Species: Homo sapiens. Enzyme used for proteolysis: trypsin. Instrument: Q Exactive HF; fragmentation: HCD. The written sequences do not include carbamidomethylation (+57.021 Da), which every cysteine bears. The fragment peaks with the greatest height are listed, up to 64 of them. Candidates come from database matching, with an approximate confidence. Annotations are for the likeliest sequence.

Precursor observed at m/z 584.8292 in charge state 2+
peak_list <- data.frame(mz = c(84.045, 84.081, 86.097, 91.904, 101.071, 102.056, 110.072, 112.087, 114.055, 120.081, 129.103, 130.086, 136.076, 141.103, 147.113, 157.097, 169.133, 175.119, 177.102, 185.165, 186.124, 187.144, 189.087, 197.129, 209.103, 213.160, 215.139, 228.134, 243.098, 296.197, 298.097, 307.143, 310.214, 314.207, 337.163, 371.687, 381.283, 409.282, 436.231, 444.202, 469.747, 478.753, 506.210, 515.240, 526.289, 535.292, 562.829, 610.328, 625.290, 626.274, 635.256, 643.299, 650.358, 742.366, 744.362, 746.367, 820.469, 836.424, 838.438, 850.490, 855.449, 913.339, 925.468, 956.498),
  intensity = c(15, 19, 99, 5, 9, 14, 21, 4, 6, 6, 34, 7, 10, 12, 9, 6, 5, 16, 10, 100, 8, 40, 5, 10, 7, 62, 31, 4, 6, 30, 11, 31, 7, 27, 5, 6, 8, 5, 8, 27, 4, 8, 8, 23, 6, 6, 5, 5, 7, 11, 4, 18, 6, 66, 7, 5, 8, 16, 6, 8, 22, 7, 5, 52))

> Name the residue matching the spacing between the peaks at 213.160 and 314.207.
The two peaks differ by 101.047; this matches threonine (T), residue mass 101.048.

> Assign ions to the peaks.
| m/z | ion |
|---|---|
| 147.113 | y1 |
| 307.143 | y2 |
| 444.202 | y3 |
| 515.240 | y4 |
| 643.299 | y5 |
| 742.366 | y6 |
| 371.687 | y6++ |
| 855.449 | y7 |
| 956.498 | y8 |
| 478.753 | y8++ |
| 535.292 | y9++ |
| 213.160 | b2 |
| 314.207 | b3 |
| 129.103 | y1-H2O |
| 130.086 | y1-NH3 |
| 626.274 | y5-NH3 |
| 469.747 | y8-H2O++ |
| 526.289 | y9-H2O++ |
| 296.197 | b3-H2O |
| 409.282 | b4-H2O |
| 185.165 | a2 |
| 187.144 | internal LT-CO |
| 197.129 | internal LT-H2O |
| 209.103 | internal AH |
| 215.139 | internal LT |
| 228.134 | internal VQ |
| 298.097 | internal HC |
| 337.163 | internal QAH |
| 436.231 | internal VQAH |
| 84.045 | Imm-Q-NH3 |
| 84.081 | Imm-K-NH3 |
| 86.097 | Imm-L/I |
| 101.071 | Imm-Q |
| 110.072 | Imm-H |

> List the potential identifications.
#1 VLTIVQAHCK | high

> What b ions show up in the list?
b2 and b3.

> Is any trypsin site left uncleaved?
Missed sites: 0.

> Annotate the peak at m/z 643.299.
The ion y5 accounts for m/z 643.299: the last 5 residues (QAHCK), charge 1+.

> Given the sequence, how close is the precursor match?
Error in ppm: +0.4 (calculated m/z 584.8290).